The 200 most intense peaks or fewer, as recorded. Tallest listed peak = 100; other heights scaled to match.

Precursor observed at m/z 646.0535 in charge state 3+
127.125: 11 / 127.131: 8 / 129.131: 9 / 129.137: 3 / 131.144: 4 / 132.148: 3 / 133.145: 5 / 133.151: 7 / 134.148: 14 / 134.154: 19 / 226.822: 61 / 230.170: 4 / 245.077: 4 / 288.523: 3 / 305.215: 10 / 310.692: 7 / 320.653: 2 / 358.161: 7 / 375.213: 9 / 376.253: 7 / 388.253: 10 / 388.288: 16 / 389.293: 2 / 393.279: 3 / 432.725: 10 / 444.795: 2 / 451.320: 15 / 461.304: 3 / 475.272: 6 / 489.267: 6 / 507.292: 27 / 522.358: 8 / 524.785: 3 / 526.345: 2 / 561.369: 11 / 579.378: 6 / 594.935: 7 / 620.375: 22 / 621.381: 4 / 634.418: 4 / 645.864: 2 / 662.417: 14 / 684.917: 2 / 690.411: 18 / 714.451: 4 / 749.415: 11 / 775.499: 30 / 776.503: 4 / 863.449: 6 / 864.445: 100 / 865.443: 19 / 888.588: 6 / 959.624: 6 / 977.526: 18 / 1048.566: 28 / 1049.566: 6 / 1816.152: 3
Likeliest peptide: (tmtpro)-AMLEDIAILT(-h2o)GAK(tmtpro)
Certainty: 90%
Modifications: a TMTpro tag on the N-terminus, dehydration on T10 and a TMTpro tag on K13
Intensity explained: 71%
Organism: Bdellovibrio bacteriovorus
Observed mass: 1935.139 Da
Peak assignments: 864.45 (b5), 775.50 (y5), 1048.57 (b7), 507.29 (b2), 620.38 (b3), 865.44 (b5 iso1), 134.15 (reporter ion), 977.53 (b6), 451.32 (y1), 662.42 (y4), 134.15 (reporter ion), 127.13 (reporter ion), 749.42 (b4), 561.37 (y3-H2O), 305.22 (whole tag), 388.25 (y5++), 129.13 (reporter ion), 127.13 (reporter ion), 522.36 (y2), 133.15 (reporter ion), 376.25 (b1), 358.16 (int(LED)), 959.62 (y7), 888.59 (y6), 1049.57 (b7 iso1), 579.38 (y3), 133.15 (reporter ion), 776.50 (y5 iso1), 131.14 (reporter ion), 621.38 (b3 iso1), 245.08 (int(ED)), 132.15 (reporter ion), 129.14 (reporter ion), 444.80 (y6++)

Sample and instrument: Proteolysis: trypsin. Which instrument? Orbitrap Fusion Lumos.